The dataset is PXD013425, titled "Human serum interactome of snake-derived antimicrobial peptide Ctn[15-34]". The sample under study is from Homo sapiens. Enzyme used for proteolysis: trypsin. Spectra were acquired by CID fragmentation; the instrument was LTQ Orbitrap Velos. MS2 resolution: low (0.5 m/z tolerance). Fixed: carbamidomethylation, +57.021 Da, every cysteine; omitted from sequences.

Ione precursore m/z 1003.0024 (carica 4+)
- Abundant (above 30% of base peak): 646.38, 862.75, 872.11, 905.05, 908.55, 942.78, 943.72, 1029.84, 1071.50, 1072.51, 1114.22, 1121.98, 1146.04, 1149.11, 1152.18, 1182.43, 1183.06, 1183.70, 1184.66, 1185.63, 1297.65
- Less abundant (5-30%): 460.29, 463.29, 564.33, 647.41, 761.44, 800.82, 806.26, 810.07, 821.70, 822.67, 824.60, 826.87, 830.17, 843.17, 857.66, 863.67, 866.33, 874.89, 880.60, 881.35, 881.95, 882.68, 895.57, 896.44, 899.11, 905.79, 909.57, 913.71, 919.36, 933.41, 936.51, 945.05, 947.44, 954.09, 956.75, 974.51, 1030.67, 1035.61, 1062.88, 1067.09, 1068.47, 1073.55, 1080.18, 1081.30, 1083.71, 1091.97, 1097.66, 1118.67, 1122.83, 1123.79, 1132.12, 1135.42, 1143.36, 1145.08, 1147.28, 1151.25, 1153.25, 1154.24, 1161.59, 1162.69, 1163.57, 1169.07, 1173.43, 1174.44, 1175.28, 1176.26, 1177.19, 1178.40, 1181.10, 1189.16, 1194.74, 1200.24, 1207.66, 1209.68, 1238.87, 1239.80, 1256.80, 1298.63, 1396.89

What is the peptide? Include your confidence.
ADLEKLTSLSDRYVSHFETEGPHVLLYFDSVPTSR 99%

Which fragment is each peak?
* 460.29 = y4
* 646.38 = y6
* 647.41 = y6 iso1
* 761.44 = y7
* 872.11 = b23^3
* 905.05 = b24^3
* 908.55 = y8
* 909.57 = y8 iso1
* 942.78 = b25^3
* 1071.50 = y9
* 1072.51 = y9 iso1
* 1114.22 = y29^3
* 1121.98 = b29^3
* 1161.59 = b20^2
* 1184.66 = y10
* 1185.63 = y10 iso1
* 1209.68 = y21^2
* 1238.87 = b22^2
* 1297.65 = y11
* 1298.63 = y11 iso1
* 1396.89 = y12

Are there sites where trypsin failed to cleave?
2, on the C-terminal side of K5 and R12.